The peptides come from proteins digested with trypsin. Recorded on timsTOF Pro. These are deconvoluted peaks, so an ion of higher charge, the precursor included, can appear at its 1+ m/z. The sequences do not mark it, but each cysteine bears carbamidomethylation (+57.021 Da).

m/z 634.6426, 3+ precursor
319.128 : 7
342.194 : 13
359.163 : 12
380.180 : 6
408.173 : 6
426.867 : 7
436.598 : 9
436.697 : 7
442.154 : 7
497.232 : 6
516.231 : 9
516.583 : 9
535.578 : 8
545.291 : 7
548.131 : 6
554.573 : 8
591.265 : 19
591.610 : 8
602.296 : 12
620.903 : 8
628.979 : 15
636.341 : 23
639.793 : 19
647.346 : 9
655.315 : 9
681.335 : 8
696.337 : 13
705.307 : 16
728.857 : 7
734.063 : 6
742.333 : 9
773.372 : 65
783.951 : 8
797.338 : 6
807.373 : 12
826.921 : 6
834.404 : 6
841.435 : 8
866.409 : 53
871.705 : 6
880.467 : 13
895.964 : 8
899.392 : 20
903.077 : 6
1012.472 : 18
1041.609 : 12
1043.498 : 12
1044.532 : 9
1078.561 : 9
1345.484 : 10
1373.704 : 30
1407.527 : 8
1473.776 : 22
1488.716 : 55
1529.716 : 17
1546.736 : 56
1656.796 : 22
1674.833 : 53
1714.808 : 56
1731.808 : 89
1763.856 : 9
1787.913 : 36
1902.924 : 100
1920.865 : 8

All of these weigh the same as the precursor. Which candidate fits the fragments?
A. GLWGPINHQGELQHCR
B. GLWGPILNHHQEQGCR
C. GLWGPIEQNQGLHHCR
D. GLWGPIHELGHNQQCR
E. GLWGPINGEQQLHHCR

D. b and y ion matches: 6 for A, 6 for B, 6 for C, 10 for D and 6 for E.

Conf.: 99%
Ion assignments:
591.265	y_4
705.307	y_5
899.392	y_7
1012.472	y_8
639.793	y_10²⁺
696.337	y_11²⁺
1488.716	y_12
773.372	y_13²⁺
1731.808	y_14
866.409	y_14²⁺
1714.808	y_14-NH3
628.979	p-NH3³⁺
647.346	int PIHELG